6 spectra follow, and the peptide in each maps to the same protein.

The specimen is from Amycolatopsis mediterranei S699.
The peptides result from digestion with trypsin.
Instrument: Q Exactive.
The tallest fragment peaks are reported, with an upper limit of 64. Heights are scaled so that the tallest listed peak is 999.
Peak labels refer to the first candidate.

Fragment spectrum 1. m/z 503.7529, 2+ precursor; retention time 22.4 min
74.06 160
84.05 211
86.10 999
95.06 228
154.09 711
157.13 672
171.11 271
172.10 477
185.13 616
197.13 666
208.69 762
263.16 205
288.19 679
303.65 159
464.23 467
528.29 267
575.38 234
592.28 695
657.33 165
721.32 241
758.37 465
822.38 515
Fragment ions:
464.23  y4
592.28  y5 +Q
721.32  y6 +E
822.38  y7 +T
185.13  b2 +LA
528.29  y5-CH4SO
657.33  y6-CH4SO
157.13  a2
74.06  immonium T
84.05  immonium E-H2O
86.10  immonium L/I
Peptide matches:
* LATEQAAM(ox)R - 99%

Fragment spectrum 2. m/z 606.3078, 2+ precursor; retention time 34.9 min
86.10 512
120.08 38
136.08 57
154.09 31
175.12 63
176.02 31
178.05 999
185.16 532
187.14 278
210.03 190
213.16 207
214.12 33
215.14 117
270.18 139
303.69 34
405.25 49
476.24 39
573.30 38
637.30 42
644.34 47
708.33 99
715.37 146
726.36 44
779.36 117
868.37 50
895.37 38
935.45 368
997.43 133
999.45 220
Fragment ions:
175.12  y1 +R
637.30  y5
708.33  y6 +A
779.36  y7 +A
999.45  y9 +GY
213.16  b2 +IV
270.18  b3 +G
573.30  y5-CH4SO
715.37  y7-CH4SO
644.34  b7-H2O
185.16  a2
86.10  immonium L/I
136.08  immonium Y
Peptide matches:
* IVGYAASDLM(ox)R - 99%

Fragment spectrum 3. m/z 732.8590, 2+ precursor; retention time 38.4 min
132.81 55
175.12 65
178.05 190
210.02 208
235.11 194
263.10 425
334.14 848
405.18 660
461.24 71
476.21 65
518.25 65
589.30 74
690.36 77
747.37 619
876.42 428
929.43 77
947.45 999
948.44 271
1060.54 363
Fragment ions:
175.12  y1 +R
461.24  y4 +AQS
690.36  y6 +TQ
747.37  y7 +G
947.45  y9 +AE
1060.54  y10 +I
263.10  b2 +DF
334.14  b3 +A
405.18  b4 +A
518.25  b5 +I
589.30  b6 +A
876.42  b9 +EGT
929.43  y9-H2O
235.11  a2
Peptide matches:
* DFAAIAEGTQAQSR - 99%

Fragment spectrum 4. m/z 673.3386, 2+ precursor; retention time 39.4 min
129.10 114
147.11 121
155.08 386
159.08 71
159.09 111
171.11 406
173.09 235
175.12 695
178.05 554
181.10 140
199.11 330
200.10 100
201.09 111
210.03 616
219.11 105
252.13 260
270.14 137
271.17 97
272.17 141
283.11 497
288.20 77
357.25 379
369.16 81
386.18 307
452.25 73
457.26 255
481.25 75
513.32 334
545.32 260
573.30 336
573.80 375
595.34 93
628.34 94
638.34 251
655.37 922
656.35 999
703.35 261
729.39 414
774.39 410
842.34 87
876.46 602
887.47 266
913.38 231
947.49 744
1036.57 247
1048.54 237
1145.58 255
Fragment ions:
175.12  y1 +R
272.17  y2 +P
513.32  y5 +AGL
628.34  y6 +D
729.39  y7 +T
876.46  y8 +F
947.49  y9 +A
1048.54  y10 +T
1145.58  y11 +P
573.30  y11++
201.09  b2 +AE
173.09  a2
270.14  a3
573.80  y11++ iso1
Peptide matches:
* AEPTAFTDAGLPR - 99%

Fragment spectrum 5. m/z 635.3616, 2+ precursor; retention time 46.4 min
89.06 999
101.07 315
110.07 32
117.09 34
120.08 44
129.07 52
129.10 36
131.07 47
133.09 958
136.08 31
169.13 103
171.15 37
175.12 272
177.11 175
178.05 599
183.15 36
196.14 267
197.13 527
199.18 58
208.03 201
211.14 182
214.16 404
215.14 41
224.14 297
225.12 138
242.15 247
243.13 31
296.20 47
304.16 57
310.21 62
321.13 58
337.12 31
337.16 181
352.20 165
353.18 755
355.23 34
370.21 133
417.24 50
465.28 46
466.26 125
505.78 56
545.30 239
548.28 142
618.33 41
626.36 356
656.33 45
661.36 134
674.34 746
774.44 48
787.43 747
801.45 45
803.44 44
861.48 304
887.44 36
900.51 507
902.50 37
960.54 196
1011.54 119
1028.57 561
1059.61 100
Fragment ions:
175.12  y1 +R
304.16  y2 +E
417.24  y3 +L
545.30  y4 +Q
674.34  y5 +E
787.43  y6 +I
900.51  y7 +L
1028.57  y8 +Q
242.15  b2 +QL
370.21  b3 +Q
656.33  y5-H2O
1011.54  y8-NH3
505.78  y8-H2O++
224.14  b2-H2O
225.12  b2-NH3
352.20  b3-H2O
353.18  b3-NH3
465.28  b4-H2O
466.26  b4-NH3
101.07  a1
214.16  a2
626.36  prec-H2O++
215.14  IE-CO internal
243.13  IE internal
355.23  LQL internal
Peptide matches:
* QLQLIEQLER - 99%

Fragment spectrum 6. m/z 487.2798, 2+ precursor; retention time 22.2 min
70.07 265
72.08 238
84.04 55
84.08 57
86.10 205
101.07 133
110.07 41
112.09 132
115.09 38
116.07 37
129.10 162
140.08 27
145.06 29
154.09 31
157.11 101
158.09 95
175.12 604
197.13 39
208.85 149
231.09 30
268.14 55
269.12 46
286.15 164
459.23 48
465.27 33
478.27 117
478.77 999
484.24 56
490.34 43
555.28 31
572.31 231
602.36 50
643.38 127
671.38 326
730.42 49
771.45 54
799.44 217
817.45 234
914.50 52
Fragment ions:
175.12  y1 +R
602.36  y5
730.42  y6 +Q
817.45  y7 +S
459.23  b4
572.31  b5 +L
671.38  b6 +V
799.44  b7 +Q
157.11  y1-H2O
158.09  y1-NH3
286.15  y2-NH3
555.28  b5-NH3
643.38  a6
478.27  prec-H2O++
478.77  prec-NH3++
72.08  immonium V
84.04  immonium Q-NH3
86.10  immonium L/I
101.07  immonium Q
112.09  immonium R-NH3
Peptide matches:
* RSQSLVQR - 99%

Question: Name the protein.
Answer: histidine kinase (RAM_12665, A0A9R0U7W1).

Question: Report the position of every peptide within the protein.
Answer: DFAAIAEGTQAQSR (240-253), LATEQAAMR (406-414), RSQSLVQR (427-434), QLQLIEQLER (435-444), IVGYAASDLMR (517-527), AEPTAFTDAGLPR (844-856).

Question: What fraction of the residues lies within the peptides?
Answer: 65 of 1329 residues, which is 5%.